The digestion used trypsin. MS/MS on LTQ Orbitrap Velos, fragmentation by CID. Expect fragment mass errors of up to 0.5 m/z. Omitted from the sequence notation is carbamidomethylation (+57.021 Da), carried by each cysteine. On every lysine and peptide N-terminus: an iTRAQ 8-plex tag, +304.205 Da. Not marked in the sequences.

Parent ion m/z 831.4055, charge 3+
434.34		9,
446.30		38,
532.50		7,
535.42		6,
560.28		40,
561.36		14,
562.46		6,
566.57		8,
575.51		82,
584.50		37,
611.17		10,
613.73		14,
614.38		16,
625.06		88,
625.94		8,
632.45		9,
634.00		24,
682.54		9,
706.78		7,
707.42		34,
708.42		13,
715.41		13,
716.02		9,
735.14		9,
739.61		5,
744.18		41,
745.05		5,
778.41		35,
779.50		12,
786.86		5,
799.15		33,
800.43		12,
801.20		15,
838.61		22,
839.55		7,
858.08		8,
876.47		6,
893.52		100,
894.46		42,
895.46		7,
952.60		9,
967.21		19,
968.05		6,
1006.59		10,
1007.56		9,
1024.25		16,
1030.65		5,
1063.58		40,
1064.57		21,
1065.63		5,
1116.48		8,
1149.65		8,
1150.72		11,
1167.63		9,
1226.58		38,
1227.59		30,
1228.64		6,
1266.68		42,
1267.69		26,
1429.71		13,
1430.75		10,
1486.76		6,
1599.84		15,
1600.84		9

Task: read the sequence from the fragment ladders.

Precursor (3+) at m/z 831.4055: neutral mass 2491.195 Da.

y ladder from the C-terminus, baseline water + proton = 19.018:
y 446.30: +427.28 = a gap of unknown composition
y 560.28: +113.98 = N
y 707.42: +147.14 = perhaps F, or M(+15.99)
y 778.41: +70.99 = A
y 1006.59: +228.18 = tentatively D + L/I, or E + V, or M + P, or N + N, order unknown
y 1063.58: +56.99 = G
y 1226.58: +163.00 = Y
From the last y ion up to MH+: 1265.62 = a gap of unknown composition

For the b series, read from the N-terminus and start from a proton (1.007):
b1 434.34: +433.33 = E with the terminal +304.21
b2 535.42: +101.08 = T
b3 682.54: +147.12 = F
b4 739.61: +57.07 = G
b5 838.61: +99.00 = V
b6 952.60: +113.99 = N
b8 1167.63: +215.03 = tentatively N + T, or Q + S, order unknown
b9 1266.68: +99.05 = V
b10 1429.71: +163.03 = Y
b11 1486.76: +57.05 = G
b12 1599.84: +113.08 = L/I

Given the precursor mass, the b ion at 1599.84 and the y ion at 778.41 break bonds that are 114.96 apart: D

Putting the steps together: ETFGVN[gap 215.03]VYGLDA[gap 147.14]N[gap 427.28]. This is not a full sequence. Any L could be I.

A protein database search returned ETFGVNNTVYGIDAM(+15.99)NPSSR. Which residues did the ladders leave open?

Gap 215.03 -> NT (215.091)
Gap 147.14 -> M(+15.99) (147.035)
Gap 427.28 -> PSSR (427.218)
Calculated mass 2491.196 Da; observed 2491.195 Da.

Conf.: very high
Ions assigned: 893.52 [y8 or b14²⁺] | 1266.68 [b9] | 744.18 [b11²⁺] | 560.28 [y5] | 1063.58 [y10] | 446.30 [y4] | 1226.58 [y11] | 584.50 [b8²⁺] | 778.41 [y7] | 707.42 [y6] | 1227.59 [y11+i] | 1267.69 [b9+i] | 634.00 [b9²⁺] | 838.61 [b5] | 1064.57 [y10+i] | 967.21 [b15²⁺] | 1024.25 [b16²⁺] | 1599.84 [b12] | 561.36 [y5+i] | 613.73 [y11²⁺] | 708.42 [y6+i] | 715.41 [b10²⁺] | 1429.71 [b10] | 800.43 [b12²⁺] | 779.50 [y7+i] | 1150.72 [b19-H2O²⁺ or b8-NH3] | 1430.75 [b10+i] | 1006.59 [y9] | 952.60 [b6] | 735.14 [b11-H2O²⁺] | 434.34 [b1] | 1167.63 [b8] | 682.54 [b3] | 1600.84 [b12+i] | 858.08 [b13²⁺] | 1149.65 [b8-H2O] | 839.55 [b5+i] | 532.50 [y10²⁺] | 876.47 [y8-NH3] | 1486.76 [b11] | 535.42 [b2] | 739.61 [b4]